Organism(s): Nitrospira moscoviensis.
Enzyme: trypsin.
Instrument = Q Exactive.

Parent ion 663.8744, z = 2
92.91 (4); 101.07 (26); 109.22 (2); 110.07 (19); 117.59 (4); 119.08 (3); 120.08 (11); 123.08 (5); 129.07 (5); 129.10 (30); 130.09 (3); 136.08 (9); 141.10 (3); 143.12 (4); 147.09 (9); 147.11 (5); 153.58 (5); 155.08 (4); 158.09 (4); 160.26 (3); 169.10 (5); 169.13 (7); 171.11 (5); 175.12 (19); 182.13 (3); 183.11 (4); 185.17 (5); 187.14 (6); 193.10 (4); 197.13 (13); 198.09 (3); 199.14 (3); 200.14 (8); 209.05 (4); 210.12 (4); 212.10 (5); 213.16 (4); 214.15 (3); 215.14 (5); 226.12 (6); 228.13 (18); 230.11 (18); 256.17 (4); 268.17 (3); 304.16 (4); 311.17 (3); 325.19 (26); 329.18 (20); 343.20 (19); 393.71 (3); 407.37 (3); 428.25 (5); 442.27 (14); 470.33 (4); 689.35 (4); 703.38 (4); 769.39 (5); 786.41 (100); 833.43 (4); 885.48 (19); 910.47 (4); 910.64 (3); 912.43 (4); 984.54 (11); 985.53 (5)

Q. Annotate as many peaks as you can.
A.
mz,ion
175.12,y1
304.16,y2
786.41,y7
393.71,y7++
885.48,y8
984.54,y9
215.14,b2
343.20,b3
442.27,b4
158.09,y1-NH3
769.39,y7-NH3
197.13,b2-H2O
325.19,b3-H2O
187.14,a2
143.12,internal-VA-CO
171.11,internal-VA
199.14,internal-VV
200.14,internal-QV-CO
212.10,internal-TQ-H2O
228.13,internal-QV
230.11,internal-TQ
268.17,internal-PVA
311.17,internal-TQV-H2O
329.18,internal-TQV
428.25,internal-TQVV
101.07,immonium Q

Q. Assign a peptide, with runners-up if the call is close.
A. ITQVVPVASQER, near certain